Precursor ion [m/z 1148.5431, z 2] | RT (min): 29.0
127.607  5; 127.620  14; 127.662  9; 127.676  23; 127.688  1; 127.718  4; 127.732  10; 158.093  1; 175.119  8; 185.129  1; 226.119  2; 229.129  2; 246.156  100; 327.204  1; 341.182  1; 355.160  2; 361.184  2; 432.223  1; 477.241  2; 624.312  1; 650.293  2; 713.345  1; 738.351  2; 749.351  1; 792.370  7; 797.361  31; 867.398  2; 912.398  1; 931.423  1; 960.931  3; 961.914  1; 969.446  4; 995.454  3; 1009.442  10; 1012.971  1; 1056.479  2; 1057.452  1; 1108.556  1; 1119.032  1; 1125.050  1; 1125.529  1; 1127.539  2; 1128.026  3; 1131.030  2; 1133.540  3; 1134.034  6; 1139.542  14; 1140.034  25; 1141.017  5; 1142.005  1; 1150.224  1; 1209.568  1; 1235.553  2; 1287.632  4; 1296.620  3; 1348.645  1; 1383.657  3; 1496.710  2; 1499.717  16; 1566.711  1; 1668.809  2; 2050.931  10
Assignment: IASSPQESMLSRPDFSMADAR
Match confidence: near certain
Lower-ranked matches: none
Formula: C95H154N28O34S2
Calculated mass: 2295.0624 Da
Error: +4.0 ppm
Backbone bonds with an ion: 14 of 20
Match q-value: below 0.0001
Protein match: Uncharacterized protein (Amuc_0513, B2UNY1)
Position in protein: 334-354
Order not fixed by the main ion series: I1-A2, P5-E7, L10-R12, S16-M17
Fragment assignments: 246.16 [y2]; 797.36 [y7]; 1140.03 [prec-NH3^2]; 1499.72 [b14]; 1139.54 [prec-H2O^2]; 2050.93 [b19]; 1009.44 [y9]; 175.12 [y1]; 792.37 [y14^2]; 1287.63 [b12]; 969.45 [y17^2]; 960.93 [y17-NH3^2]; 1235.55 [y11-NH3]; 650.29 [y6]; 355.16 [internal PQE]; 1056.48 [y19^2]; 361.18 [y3]; 1496.71 [y13]; 226.12 [internal PQ]; 229.13 [y2-NH3]; 185.13 [b2]; 1012.97 [y18^2]; 1348.65 [y12-NH3]; 432.22 [y4]; 1566.71 [y14-NH3]; 713.35 [b7]; 912.40 [y8]; 341.18 [b4-H2O]; 931.42 [b9]; 158.09 [y1-NH3]

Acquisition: Source organism: Akkermansia muciniphila ATCC BAA-835. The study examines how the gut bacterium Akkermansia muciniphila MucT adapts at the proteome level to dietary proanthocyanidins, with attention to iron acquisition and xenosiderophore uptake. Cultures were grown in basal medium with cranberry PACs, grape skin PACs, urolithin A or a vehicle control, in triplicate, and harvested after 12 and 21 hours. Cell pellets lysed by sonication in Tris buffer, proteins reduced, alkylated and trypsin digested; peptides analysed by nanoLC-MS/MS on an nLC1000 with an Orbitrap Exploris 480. The sample was digested using trypsin. Instrument = Orbitrap Exploris 480; fragmentation = HCD.